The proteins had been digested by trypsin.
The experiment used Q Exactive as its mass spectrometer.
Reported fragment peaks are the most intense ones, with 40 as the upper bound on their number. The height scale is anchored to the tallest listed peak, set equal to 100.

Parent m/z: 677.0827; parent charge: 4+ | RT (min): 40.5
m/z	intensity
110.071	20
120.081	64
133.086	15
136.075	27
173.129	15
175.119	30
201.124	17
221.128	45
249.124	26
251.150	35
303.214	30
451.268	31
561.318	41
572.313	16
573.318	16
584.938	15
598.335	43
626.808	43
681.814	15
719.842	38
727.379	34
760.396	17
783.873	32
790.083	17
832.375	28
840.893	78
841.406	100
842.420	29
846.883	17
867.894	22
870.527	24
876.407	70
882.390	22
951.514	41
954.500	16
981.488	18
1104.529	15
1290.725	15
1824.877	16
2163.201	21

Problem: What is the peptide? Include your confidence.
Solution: HLTVFENLANQADRDQYELLC(cam)R
Assignment confidence: 99%
Runners-up: nothing close

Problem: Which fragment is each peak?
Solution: 110.071: immonium H; 120.081: immonium F; 136.075: immonium Y; 173.129: int. TV-CO; 175.119: y1; 201.124: int. TV; 251.150: b2; 451.268: b4; 561.318: y4; 598.335: b5; 626.808: y9^2+; 719.842: y11^2+; 727.379: b6; 783.873: y12^2+; 832.375: y13-NH3^2+; 840.893: y13^2+; 867.894: y14-NH3^2+; 876.407: y14^2+; 954.500: b8; 981.488: y7

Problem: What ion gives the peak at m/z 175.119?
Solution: The m/z 175.119 peak is y1, meaning the last residue (R), charge 1+.

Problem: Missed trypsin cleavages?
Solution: 1; cleavage was missed after R14.